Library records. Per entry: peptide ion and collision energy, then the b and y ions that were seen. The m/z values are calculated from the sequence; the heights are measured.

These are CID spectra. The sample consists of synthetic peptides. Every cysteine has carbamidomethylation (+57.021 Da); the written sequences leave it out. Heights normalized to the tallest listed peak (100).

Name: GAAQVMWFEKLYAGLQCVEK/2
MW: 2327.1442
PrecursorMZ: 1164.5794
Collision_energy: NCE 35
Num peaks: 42
375.22 5 y3
427.23 6 b5
535.25 22 y4
558.27 7 b6
574.78 3 b10^2
590.81 4 y10^2
631.32 2 b11^2
663.31 20 y5
712.86 2 b12^2
744.35 17 b7
748.37 5 b13^2
776.40 13 y6
792.91 6 y13^2
833.42 73 y7
885.95 8 y14^2
891.42 20 b8
897.46 4 b16^2
904.46 88 y8
951.47 14 y15^2
977.47 10 b17^2
1001.00 16 y16^2
1020.46 25 b9
1027.01 6 b18^2
1065.03 7 y17^2
1067.52 100 y9
1091.53 13 b19^2
1100.55 24 y18^2
1136.07 7 y19^2
1148.56 19 b10
1180.60 55 y10
1261.64 68 b11
1308.70 52 y11
1424.70 45 b12
1437.74 41 y12
1495.74 37 b13
1552.76 7 b14
1584.81 44 y13
1665.85 18 b15
1770.89 29 y14
1793.90 15 b16
1901.93 22 y15
1953.93 2 b17

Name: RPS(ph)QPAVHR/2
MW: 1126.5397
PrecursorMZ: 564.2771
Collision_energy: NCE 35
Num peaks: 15
175.12 8 y1
254.16 100 b2
312.18 4 y2
323.64 14 b5^2
411.25 2 y3
482.28 1 y4
486.23 45 y8^2
549.22 22 b4
579.34 26 y5
707.39 13 y6
717.31 2 b6
816.38 8 b7
874.39 87 y7
953.44 6 b8
971.45 2 y8

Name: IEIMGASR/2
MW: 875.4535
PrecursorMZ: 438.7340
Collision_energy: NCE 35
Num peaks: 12
243.13 65 b2
262.15 3 y2
317.67 6 y6^2
333.19 3 y3
356.22 24 b3
390.21 37 y4
487.26 10 b4
521.25 46 y5
544.28 2 b5
615.32 2 b6
634.33 100 y6
763.38 7 y7

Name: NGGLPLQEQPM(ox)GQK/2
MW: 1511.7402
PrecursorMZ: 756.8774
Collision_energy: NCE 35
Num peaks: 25
229.09 10 b3
332.19 2 y3
342.18 13 b4
439.23 3 b5
479.23 1 y4
481.22 2 y8^2
537.77 1 y9^2
552.31 6 b6
576.28 32 y5
586.29 83 y10^2
642.83 8 y11^2
671.35 11 y12^2
680.37 5 b7
699.86 8 y13^2
704.34 18 y6
809.42 6 b8
833.38 15 y7
937.47 13 b9
961.44 11 y8
1034.53 2 b10
1074.52 3 y9
1171.58 100 y10
1181.56 2 b11
1284.66 2 y11
1366.64 4 b13

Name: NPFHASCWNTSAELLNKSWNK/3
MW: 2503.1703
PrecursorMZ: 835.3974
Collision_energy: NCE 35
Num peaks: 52
261.16 3 y2
284.14 2 b5^2
359.17 4 b3
388.71 3 y6^2
407.67 2 b7^2
445.25 2 y7^2
447.24 2 y3
496.23 6 b4
500.71 3 b8^2
501.79 8 y8^2
534.27 13 y4
557.73 2 b9^2
566.31 3 y9^2
567.27 9 b5
601.83 5 y10^2
608.25 6 b10^2
645.35 7 y11^2
651.77 4 b11^2
654.30 4 b6
662.36 6 y5
687.29 6 b12^2
751.81 12 b13^2
752.89 11 y13^2
776.40 16 y6
808.35 28 b14^2
814.33 46 b7
845.93 5 y14^2
864.89 4 b15^2
889.49 12 y7
921.92 4 b16^2
925.95 10 y15^2
969.46 40 y16^2
985.96 6 b17^2
1000.41 9 b8
1002.57 8 y8
1004.98 59 y17^2
1029.48 8 b18^2
1073.51 100 y18^2
1114.45 11 b9
1122.52 11 b19^2
1131.62 7 y9
1147.04 7 y19^2
1179.54 15 b20^2
1195.57 3 y20^2
1202.65 5 y10
1215.50 2 b10
1289.68 3 y11
1302.53 2 b11
1373.57 1 b12
1390.73 3 y12
1502.61 2 b13
1504.78 2 y13

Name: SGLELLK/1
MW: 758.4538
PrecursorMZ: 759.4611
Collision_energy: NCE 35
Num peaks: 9
258.14 11 b3
260.20 12 y2
373.28 30 y3
387.19 35 b4
500.27 100 b5
502.32 15 y4
613.36 52 b6
615.41 8 y5
672.43 2 y6

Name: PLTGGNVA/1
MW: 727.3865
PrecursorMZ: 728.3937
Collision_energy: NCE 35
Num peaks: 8
312.19 5 b3
369.21 2 b4
417.21 1 y5
426.23 4 b5
518.26 13 y6
540.28 19 b6
631.34 1 y7
639.35 100 b7

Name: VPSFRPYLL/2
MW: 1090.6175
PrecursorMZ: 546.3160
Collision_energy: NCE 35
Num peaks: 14
197.13 4 b2
245.19 2 y2
424.23 1 b7^2
431.23 15 b4
480.77 19 b8^2
496.78 100 y8^2
505.30 5 y4
587.33 5 b5
661.40 3 y5
808.47 4 y6
847.45 3 b7
895.50 18 y7
960.53 4 b8
992.56 5 y8

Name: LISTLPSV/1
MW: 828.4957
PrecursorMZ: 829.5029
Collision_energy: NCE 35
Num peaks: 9
302.17 28 y3
314.21 2 b3
415.26 45 y4
516.30 4 y5
528.34 100 b5
603.33 5 y6
625.39 6 b6
712.42 36 b7
716.42 2 y7

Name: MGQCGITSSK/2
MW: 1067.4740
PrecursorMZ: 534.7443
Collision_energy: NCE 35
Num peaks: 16
189.07 6 b2
234.14 10 y2
317.13 18 b3
321.18 35 y3
422.22 81 y4
440.71 54 y8^2
469.22 24 y9^2
477.16 23 b4
592.33 63 y6
647.26 32 b6
748.31 14 b7
752.36 100 y7
835.34 8 b8
880.42 13 y8
922.38 7 b9
937.44 57 y9

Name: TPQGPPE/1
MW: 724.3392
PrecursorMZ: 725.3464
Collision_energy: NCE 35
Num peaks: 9
245.11 19 y2
327.17 4 b3
342.17 100 y3
384.19 6 b4
399.19 16 y4
481.24 8 b5
527.25 16 y5
578.29 3 b6
624.30 9 y6

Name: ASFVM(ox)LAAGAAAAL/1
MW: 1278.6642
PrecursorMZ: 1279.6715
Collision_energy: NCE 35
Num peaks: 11
665.33 2 b6
736.37 4 b7
807.41 8 b8
864.43 8 b9
875.47 2 y10
935.47 21 b10
974.53 1 y11
1006.50 43 b11
1077.54 69 b12
1121.60 1 y12
1148.58 100 b13

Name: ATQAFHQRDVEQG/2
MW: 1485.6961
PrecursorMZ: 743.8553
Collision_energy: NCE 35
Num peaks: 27
301.15 2 b3
333.14 2 y3
372.19 4 b4
432.21 2 y4
470.74 1 b8^2
484.73 4 y8^2
519.26 6 b5
528.25 16 b9^2
547.24 2 y5
558.27 3 y9^2
577.79 18 b10^2
593.78 5 y10^2
642.31 60 b11^2
656.32 15 b6
657.81 4 y11^2
703.34 16 y6
706.34 100 b12^2
708.34 6 y12^2
784.37 8 b7
831.40 20 y7
940.47 5 b8
968.45 35 y8
1055.50 14 b9
1115.52 13 y9
1154.57 18 b10
1186.56 8 y10
1283.61 14 b11